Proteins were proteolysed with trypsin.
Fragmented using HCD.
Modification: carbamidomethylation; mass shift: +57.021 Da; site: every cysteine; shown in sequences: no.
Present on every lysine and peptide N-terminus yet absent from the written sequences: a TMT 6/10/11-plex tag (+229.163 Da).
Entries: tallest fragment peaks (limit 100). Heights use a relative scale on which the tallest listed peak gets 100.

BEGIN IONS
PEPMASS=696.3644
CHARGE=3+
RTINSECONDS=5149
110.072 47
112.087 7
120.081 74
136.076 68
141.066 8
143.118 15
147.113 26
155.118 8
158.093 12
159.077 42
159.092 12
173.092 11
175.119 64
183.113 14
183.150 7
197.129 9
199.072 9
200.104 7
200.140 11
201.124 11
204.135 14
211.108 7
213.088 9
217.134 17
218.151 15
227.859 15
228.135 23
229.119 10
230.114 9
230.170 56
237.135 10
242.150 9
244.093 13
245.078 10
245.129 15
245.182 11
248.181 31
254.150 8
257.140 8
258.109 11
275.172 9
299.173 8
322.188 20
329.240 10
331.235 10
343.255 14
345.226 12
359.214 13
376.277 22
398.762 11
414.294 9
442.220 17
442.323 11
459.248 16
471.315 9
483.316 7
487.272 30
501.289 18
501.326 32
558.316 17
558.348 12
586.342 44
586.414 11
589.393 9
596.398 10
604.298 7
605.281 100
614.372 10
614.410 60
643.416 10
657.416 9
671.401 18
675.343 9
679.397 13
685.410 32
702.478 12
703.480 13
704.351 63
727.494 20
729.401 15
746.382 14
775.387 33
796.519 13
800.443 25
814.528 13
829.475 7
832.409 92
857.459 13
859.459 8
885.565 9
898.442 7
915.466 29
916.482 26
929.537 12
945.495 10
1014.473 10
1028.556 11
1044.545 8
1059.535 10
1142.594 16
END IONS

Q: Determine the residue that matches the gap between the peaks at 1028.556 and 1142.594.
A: Observed difference: 114.038. Matching residue: asparagine (N). Residue mass: 114.043.

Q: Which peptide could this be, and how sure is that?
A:
1) EMDVAGLNLDEIVHFR (0.99)

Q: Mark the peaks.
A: 175.119 y1; 322.188 y2; 459.248 y3; 558.316 y4; 671.401 y5; 800.443 y6; 915.466 y7; 1028.556 y8; 1142.594 y9; 359.214 b1; 605.281 b3; 704.351 b4; 775.387 b5; 832.409 b6; 945.495 b7; 1059.535 b8; 158.093 y1-NH3; 442.220 y3-NH3; 898.442 y7-NH3; 228.135 internal VAG; 242.150 internal AGL; 110.072 imm(H); 112.087 imm(R-NH3); 120.081 imm(F); 230.170 whole tag

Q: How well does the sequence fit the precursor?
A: Error in ppm: -0.3 (calculated m/z 696.3646).